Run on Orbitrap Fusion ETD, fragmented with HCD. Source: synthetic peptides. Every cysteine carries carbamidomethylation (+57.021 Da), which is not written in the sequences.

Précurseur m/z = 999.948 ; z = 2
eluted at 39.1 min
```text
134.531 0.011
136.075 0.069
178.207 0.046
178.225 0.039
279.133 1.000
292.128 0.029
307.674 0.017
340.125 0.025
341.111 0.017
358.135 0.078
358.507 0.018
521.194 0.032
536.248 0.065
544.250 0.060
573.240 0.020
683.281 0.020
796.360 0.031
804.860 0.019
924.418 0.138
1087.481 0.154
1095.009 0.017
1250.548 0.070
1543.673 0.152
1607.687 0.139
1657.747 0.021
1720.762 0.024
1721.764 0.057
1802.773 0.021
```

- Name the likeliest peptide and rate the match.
  RTYDM[+15.9949]IQYYQNDIPY
Est. probability: 99%

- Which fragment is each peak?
  * 279.133 = y2+
* 1087.481 = b8+
* 1543.673 = b12-CH4SO+
* 1607.687 = b12+
* 924.418 = b7+
* 358.135 = int(QND)
* 1250.548 = b9+
* 136.075 = Imm-Y
* 536.248 = b4+
* 544.250 = b8++
* 796.360 = b6+
* 292.128 = int(QY)
* 1720.762 = b13+
* 683.281 = b5+

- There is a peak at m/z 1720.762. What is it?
  The ion b13+ accounts for m/z 1720.762: the first 13 residues (RTYDMIQYYQNDI), charge 1+.

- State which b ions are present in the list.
  b4, b5, b6, b7, b8, b9, b12 and b13.